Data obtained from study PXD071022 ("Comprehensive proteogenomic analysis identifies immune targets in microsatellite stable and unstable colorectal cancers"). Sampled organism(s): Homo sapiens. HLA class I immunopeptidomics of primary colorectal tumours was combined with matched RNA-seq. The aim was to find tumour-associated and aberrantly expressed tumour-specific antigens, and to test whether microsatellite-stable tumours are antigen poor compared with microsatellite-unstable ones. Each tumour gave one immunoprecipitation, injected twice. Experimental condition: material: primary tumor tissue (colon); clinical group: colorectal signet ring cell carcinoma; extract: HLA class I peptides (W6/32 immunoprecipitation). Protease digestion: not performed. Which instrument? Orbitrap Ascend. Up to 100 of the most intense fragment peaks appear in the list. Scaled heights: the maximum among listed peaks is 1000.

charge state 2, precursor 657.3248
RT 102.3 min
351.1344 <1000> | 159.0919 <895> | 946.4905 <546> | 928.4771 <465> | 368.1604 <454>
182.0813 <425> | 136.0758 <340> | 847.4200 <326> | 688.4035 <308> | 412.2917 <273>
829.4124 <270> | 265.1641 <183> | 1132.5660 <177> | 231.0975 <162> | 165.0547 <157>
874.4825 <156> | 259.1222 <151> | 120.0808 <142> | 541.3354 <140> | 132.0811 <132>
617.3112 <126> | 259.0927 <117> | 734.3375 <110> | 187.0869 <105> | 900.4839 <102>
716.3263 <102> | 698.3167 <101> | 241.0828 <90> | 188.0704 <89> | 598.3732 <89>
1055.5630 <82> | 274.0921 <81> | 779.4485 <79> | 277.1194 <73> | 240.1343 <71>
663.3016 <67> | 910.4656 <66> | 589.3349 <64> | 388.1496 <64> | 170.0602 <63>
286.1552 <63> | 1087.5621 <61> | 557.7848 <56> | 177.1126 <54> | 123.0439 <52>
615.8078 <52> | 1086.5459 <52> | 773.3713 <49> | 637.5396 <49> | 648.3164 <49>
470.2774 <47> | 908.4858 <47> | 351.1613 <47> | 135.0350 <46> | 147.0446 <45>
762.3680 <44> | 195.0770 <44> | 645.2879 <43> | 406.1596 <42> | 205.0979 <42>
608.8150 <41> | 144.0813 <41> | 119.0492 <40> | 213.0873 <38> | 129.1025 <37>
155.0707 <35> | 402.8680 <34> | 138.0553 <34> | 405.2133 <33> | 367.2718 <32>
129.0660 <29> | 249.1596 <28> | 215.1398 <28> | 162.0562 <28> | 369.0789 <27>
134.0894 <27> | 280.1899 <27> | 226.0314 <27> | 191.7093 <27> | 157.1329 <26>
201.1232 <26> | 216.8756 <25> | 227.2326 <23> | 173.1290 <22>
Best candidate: EEFEKALVWY, 99%
Calculated mass: 1312.6340 Da; Precursor error: +0.8 ppm; Explained intensity: 55%; Cleavages seen: 8 of 9; Source protein: Tetratricopeptide repeat protein 17 (TTC17, Q96AE7); Organism: Homo sapiens; Precursor neutral mass: 1312.635 Da; Order not shown by the fragments: none
Fragment ions: 182.0813 y1, 368.1604 y2, 779.4485 y6, 908.4858 y7, 1055.5630 y8, 259.0927 b2, 406.1596 b3, 663.3016 b5, 734.3375 b6, 847.4200 b7, 946.4905 b8, 1132.5660 b9, 241.0828 b2-H2O, 388.1496 b3-H2O, 645.2879 b5-H2O, 716.3263 b6-H2O, 829.4124 b7-H2O, 928.4771 b8-H2O, 557.7848 b9-H2O^2, 231.0975 a2, 648.3164 precursor-H2O^2, 277.1194 int. EF, 286.1552 int. VW, 405.2133 int. FEK, 412.2917 int. KALV, 470.2774 int. ALVW, 120.0808 imm. F, 136.0758 imm. Y, 159.0919 imm. W